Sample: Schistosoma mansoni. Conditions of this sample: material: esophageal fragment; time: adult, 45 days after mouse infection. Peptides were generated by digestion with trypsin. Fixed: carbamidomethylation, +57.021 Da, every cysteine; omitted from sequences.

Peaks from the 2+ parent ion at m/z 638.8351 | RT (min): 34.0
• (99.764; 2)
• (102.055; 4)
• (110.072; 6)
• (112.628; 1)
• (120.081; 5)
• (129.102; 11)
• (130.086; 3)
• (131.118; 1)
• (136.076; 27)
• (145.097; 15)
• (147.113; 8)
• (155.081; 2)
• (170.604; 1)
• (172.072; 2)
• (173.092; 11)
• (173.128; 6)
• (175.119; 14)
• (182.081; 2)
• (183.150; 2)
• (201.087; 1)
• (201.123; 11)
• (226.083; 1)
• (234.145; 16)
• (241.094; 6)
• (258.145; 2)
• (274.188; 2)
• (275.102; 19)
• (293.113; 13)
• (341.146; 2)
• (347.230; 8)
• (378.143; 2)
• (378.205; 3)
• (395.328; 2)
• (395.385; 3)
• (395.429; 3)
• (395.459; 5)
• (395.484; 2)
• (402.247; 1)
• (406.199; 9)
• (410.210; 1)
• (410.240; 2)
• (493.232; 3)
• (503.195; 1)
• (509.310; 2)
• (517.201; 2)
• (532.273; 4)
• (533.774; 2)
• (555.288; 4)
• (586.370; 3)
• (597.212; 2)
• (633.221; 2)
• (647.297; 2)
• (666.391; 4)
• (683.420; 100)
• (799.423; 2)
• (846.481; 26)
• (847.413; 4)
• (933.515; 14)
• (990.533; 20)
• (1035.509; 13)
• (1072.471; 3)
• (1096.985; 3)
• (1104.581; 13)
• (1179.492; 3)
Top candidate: TANGSYPIAQVR
Est. probability: 99%
Also possible: none found
PTMs: none
Molecular formula: C55H89N17O18
Calculated mass: 1275.6571 Da
Cleavages seen: 9 of 11
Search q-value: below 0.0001
Protein match: Succinate dehydrogenase [ubiquinone] flavoprotein subunit, mitochondrial (G4LY63)
Residues whose order the peaks leave open: T1-A2, I8-A9
Matched peaks: 136.076 -> imm Y | 145.097 -> a(2) | 155.081 -> b(2)-H2O | 172.072 -> internal-NG | 173.092 -> b(2) | 175.119 -> y(1) | 274.188 -> y(2) | 402.247 -> y(3) | 410.240 -> internal-PIAQ | 509.310 -> internal-PIAQV | 586.370 -> y(5) | 666.391 -> y(6)-NH3 | 683.420 -> y(6) | 846.481 -> y(7) | 933.515 -> y(8) | 990.533 -> y(9) | 1104.581 -> y(10)